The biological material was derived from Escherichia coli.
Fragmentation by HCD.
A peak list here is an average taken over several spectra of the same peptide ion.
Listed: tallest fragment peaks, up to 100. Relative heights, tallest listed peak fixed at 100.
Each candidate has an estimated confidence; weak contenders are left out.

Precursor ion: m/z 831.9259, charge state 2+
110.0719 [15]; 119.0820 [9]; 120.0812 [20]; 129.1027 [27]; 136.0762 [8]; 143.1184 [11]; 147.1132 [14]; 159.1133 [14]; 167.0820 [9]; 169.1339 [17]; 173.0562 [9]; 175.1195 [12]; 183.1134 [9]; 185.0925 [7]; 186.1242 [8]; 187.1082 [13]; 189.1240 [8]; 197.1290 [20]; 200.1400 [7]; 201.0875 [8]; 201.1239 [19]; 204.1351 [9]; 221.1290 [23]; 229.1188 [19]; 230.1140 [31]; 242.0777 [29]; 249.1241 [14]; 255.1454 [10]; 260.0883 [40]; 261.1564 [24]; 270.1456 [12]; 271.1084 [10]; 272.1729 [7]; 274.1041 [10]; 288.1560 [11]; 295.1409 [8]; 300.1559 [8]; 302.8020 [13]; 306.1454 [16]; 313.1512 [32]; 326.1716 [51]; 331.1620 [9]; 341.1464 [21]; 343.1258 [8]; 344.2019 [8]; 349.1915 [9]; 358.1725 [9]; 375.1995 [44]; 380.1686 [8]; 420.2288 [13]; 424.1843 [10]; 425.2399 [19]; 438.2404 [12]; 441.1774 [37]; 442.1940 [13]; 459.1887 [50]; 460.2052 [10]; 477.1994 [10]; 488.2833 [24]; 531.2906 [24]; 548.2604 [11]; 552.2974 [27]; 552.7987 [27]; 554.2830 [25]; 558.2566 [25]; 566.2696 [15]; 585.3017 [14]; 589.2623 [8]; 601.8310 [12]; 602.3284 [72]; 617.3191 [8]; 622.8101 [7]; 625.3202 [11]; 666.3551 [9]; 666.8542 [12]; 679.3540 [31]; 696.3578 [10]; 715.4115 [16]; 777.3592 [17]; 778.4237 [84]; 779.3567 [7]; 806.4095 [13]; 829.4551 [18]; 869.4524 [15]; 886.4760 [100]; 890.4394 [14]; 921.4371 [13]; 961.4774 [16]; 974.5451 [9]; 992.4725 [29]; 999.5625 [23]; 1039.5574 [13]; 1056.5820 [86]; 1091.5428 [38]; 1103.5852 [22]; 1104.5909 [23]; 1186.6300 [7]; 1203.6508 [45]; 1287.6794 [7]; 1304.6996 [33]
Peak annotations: 147.1132 = y1 | 204.1351 = y2 | 261.1564 = y3 | 375.1995 = y4 | 488.2833 = y5 | 602.3284 = y6 | 715.4115 = y7 | 829.4551 = y8 | 886.4760 = y9 | 999.5625 = y10 | 1056.5820 = y11 | 1203.6508 = y12 | 1304.6996 = y13 | 173.0562 = b2 | 260.0883 = b3 | 460.2052 = b5 | 129.1027 = y1-H2O | 186.1242 = y2-H2O | 187.1082 = y2-NH3 | 358.1725 = y4-NH3 | 585.3017 = y6-NH3 | 869.4524 = y9-NH3 | 1039.5574 = y11-NH3 | 1186.6300 = y12-NH3 | 1287.6794 = y13-NH3 | 242.0777 = b3-H2O | 341.1464 = b4-H2O | 442.1940 = b5-H2O | 589.2623 = b6-H2O | 270.1456 = SVT-H2O internal | 288.1560 = SVT internal | 306.1454 = TFG internal | 120.0812 = imm. F
Shortlist:
  GDSVTFGIGNINLNGGK (99%)
Explained intensity: 41%; Cleavages seen: 15 of 16; Order not fixed by the main ion series: G1-D2